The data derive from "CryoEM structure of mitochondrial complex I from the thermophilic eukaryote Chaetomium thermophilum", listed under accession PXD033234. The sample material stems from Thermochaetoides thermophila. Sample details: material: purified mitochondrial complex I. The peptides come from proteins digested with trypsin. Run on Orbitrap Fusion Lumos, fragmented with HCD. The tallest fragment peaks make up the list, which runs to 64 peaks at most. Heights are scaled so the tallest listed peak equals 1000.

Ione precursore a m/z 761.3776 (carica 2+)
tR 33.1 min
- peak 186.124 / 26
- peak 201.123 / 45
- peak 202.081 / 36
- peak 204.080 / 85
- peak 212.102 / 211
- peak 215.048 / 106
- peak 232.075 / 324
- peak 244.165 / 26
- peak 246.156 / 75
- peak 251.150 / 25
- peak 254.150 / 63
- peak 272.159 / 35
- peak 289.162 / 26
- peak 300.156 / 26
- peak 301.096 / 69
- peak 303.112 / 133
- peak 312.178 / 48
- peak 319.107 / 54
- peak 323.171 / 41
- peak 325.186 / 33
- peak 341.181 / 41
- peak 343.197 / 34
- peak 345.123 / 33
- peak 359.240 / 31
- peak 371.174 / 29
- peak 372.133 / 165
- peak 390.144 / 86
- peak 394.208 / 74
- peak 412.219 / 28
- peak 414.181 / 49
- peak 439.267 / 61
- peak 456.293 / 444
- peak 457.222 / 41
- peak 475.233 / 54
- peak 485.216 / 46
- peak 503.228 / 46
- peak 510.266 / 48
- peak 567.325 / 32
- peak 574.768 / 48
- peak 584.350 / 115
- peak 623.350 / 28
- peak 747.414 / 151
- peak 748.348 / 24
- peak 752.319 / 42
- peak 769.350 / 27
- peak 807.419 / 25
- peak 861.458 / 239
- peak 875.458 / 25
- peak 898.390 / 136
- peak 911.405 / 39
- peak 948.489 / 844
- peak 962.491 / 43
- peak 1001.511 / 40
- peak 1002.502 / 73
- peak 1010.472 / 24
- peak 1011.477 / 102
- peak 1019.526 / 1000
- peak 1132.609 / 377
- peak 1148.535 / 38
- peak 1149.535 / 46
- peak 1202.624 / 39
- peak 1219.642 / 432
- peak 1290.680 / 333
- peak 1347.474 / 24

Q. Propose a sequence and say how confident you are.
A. AC(+57.02)ASLASNYQPLAR - 99%

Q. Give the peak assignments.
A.
201.123,int SL
202.081,int SN
204.080,a(2)
232.075,b(2)
246.156,y(2)
254.150,int ASL-H2O
272.159,int ASL
301.096,int C(+57.02)AS-H2O
303.112,b(3)
319.107,int C(+57.02)AS
343.197,int ASLA
359.240,y(3)
372.133,b(4)-H2O
390.144,b(4)
439.267,y(4)-NH3
456.293,y(4)
475.233,a(5)
485.216,b(5)-H2O
503.228,b(5)
510.266,y(9)^2
567.325,y(5)-NH3
584.350,y(5)
747.414,y(6)
861.458,y(7)
948.489,y(8)
1001.511,y(9)-H2O
1002.502,y(9)-NH3
1019.526,y(9)
1132.609,y(10)
1202.624,y(11)-NH3
1219.642,y(11)
1290.680,y(12)

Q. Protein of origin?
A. Serine/threonine-protein kinase TOR (CTHT_0046380, G0S9M0, Chaetomium thermophilum), residues 1168 to 1181.

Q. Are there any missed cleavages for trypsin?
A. Missed cleavages: none.

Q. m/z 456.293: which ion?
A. The ion at m/z 456.293 is y(4), corresponding to the last 4 residues (PLAR), charge 1+.